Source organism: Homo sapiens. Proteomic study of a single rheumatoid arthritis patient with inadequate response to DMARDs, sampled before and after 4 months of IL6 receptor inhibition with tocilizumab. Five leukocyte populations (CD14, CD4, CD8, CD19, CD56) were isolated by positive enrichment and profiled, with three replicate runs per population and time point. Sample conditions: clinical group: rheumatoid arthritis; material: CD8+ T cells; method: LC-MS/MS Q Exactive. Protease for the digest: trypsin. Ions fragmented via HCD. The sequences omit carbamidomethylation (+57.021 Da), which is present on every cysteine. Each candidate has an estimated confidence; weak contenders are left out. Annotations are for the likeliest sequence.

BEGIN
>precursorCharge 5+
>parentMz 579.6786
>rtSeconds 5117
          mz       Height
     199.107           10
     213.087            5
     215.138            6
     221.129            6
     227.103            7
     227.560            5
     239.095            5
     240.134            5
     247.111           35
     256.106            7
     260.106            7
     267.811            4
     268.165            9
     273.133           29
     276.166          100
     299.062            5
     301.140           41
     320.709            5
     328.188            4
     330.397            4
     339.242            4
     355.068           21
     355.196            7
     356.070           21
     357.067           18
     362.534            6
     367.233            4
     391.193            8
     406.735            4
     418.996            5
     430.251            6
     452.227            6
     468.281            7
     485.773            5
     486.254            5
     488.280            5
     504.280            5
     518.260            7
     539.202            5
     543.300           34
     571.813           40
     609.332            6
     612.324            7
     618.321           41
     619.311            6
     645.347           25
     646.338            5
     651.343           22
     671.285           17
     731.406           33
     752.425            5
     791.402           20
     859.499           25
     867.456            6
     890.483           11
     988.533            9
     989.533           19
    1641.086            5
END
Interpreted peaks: 199.107 is int. PE-CO; 227.103 is int. PE; 273.133 is a2+; 276.166 is y2+; 355.196 is int. PEK; 362.534 is y9+++; 391.193 is y3+; 430.251 is y7++; 468.281 is int. PEKL; 485.773 is y8-H2O++; 486.254 is y8-NH3++; 504.280 is y4+; 543.300 is y9++; 571.813 is y10++; 618.321 is y5+; 645.347 is y11++; 671.285 is b10++; 731.406 is y6+; 859.499 is y7+; 988.533 is y8+
Call: NWDDMKHLWDYTFGPEKLNIDTR - 0.99
Modifications: none
Chemical formula: C131H188N34O39S
Precursor error: +2.5 ppm
Bonds covered: 11 of 22
Protein: Actin-related protein 2 (ACTR2, P61160)
Species: Homo sapiens